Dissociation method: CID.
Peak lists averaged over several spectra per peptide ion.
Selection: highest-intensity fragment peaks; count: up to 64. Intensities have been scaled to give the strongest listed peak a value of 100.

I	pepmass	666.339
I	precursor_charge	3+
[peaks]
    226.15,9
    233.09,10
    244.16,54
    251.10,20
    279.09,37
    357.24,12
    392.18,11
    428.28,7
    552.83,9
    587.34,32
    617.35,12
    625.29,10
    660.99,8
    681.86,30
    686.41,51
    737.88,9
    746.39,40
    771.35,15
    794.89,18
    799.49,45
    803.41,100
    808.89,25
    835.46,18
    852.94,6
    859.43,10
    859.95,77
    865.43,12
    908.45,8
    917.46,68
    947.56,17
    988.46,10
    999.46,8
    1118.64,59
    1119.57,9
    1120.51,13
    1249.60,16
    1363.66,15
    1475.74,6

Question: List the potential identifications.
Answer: YDINEEELRPYFALPK
Confidence: almost certain

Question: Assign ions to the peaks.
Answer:
ion	m/z
y2-H2O	226.15
y2	244.16
a2	251.10
b2	279.09
y3	357.24
b3	392.18
y4	428.28
y9 2+	552.83
y10 2+	617.35
y11 2+	681.86
y12-NH3 2+	737.88
y12 2+	746.39
y13-NH3 2+	794.89
y13 2+	803.41
y7	835.46
y14 2+	859.95
y15-H2O 2+	908.45
y15 2+	917.46

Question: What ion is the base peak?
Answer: Ion y13 2+ is the peak at m/z 803.41: the last 13 residues (NEEELRPYFALPK), charge 2+.

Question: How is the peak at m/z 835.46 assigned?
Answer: m/z 835.46 represents y7, namely the last 7 residues (PYFALPK), charge 1+.

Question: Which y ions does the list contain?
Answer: y2, y3, y4, y7, y9, y10, y11, y12, y13, y14 and y15.